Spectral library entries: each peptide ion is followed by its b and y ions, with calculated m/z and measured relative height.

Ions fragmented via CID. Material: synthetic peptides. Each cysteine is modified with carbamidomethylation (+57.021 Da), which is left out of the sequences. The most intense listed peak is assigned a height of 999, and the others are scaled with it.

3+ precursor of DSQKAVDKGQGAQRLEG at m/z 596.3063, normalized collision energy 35
203.066 / 10 (b2)
205.082 / 5 (y2)
230.114 / 1 (b4 2+)
315.166 / 6 (b6 2+)
318.166 / 8 (y3)
331.125 / 25 (b3)
337.185 / 6 (y6 2+)
372.680 / 4 (b7 2+)
429.725 / 18 (y8 2+)
436.727 / 6 (b8 2+)
458.236 / 17 (y9 2+)
459.220 / 35 (b4)
465.238 / 22 (b9 2+)
474.267 / 51 (y4)
522.283 / 347 (y10 2+)
529.267 / 69 (b10 2+)
530.257 / 69 (b5)
579.797 / 222 (y11 2+)
593.297 / 1 (b12 2+)
602.326 / 57 (y5)
629.325 / 390 (b6)
629.331 / 390 (y12 2+)
657.326 / 19 (b13 2+)
664.849 / 999 (y13 2+)
673.363 / 75 (y6)
728.897 / 570 (y14 2+)
730.384 / 462 (y7)
735.376 / 36 (b14 2+)
744.352 / 113 (b7)
791.918 / 39 (b15 2+)
792.926 / 43 (y15 2+)
836.442 / 4 (y16 2+)
856.440 / 11 (b16 2+)
858.443 / 52 (y8)
872.447 / 45 (b8)
915.464 / 188 (y9)
929.469 / 11 (b9)
1043.559 / 26 (y10)
1057.527 / 4 (b10)
1114.549 / 1 (b11)
1158.586 / 8 (y11)
1185.586 / 1 (b12)
1257.655 / 2 (y12)
1328.692 / 1 (y13)

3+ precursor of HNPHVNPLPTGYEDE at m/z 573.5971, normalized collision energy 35
175.085 / 1 (b3 2+)
252.109 / 2 (b2)
263.087 / 112 (y2)
293.148 / 3 (b5 2+)
349.162 / 2 (b3)
350.170 / 14 (b6 2+)
392.130 / 59 (y3)
398.696 / 16 (b7 2+)
455.238 / 199 (b8 2+)
486.221 / 125 (b4)
503.764 / 19 (b9 2+)
554.288 / 103 (b10 2+)
555.193 / 85 (y4)
582.799 / 72 (b11 2+)
585.289 / 4 (b5)
612.215 / 19 (y5)
664.331 / 261 (b12 2+)
685.815 / 8 (y12 2+)
699.332 / 6 (b6)
713.262 / 14 (y6)
728.852 / 999 (b13 2+)
734.341 / 6 (y13 2+)
786.365 / 635 (b14 2+)
791.363 / 68 (y14 2+)
796.385 / 3 (b7)
810.315 / 162 (y7)
909.469 / 7 (b8)
923.399 / 1 (y8)
1006.522 / 1 (b9)
1020.452 / 3 (y9)

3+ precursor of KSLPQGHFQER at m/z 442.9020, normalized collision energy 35
152.584 / 1 (y2 2+)
165.113 / 1 (b3 2+)
175.119 / 37 (y1)
213.639 / 1 (b4 2+)
216.134 / 5 (b2)
216.614 / 5 (y3 2+)
277.668 / 2 (b5 2+)
290.148 / 12 (y4 2+)
304.162 / 15 (y2)
306.179 / 4 (b6 2+)
329.218 / 13 (b3)
358.677 / 58 (y5 2+)
374.709 / 32 (b7 2+)
387.188 / 34 (y6 2+)
426.271 / 23 (b4)
432.220 / 57 (y3)
451.217 / 16 (y7 2+)
499.744 / 999 (y8 2+)
512.272 / 11 (b9 2+)
554.330 / 15 (b5)
576.793 / 30 (b10 2+)
579.289 / 144 (y4)
611.351 / 8 (b6)
716.347 / 19 (y5)
748.410 / 6 (b7)
773.369 / 57 (y6)
895.478 / 2 (b8)
901.427 / 10 (y7)
998.480 / 26 (y8)
1111.564 / 1 (y9)
1152.580 / 1 (b10)

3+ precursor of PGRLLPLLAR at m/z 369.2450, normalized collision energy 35
155.081 / 3 (b2)
156.095 / 2 (b3 2+)
175.119 / 22 (y1)
180.124 / 34 (y3 2+)
212.637 / 26 (b4 2+)
246.156 / 189 (y2)
269.179 / 588 (b5 2+)
285.192 / 999 (y5 2+)
311.183 / 29 (b3)
317.705 / 724 (b6 2+)
341.734 / 18 (y6 2+)
359.240 / 700 (y3)
374.247 / 20 (b7 2+)
424.267 / 23 (b4)
430.789 / 83 (b8 2+)
466.308 / 6 (b9 2+)
472.324 / 244 (y4)
476.327 / 6 (y8 2+)
504.837 / 133 (y9 2+)
537.351 / 616 (b5)
569.377 / 452 (y5)
634.404 / 6 (b6)
682.461 / 2 (y6)
747.488 / 59 (b7)
795.545 / 1 (y7)
860.572 / 1 (b8)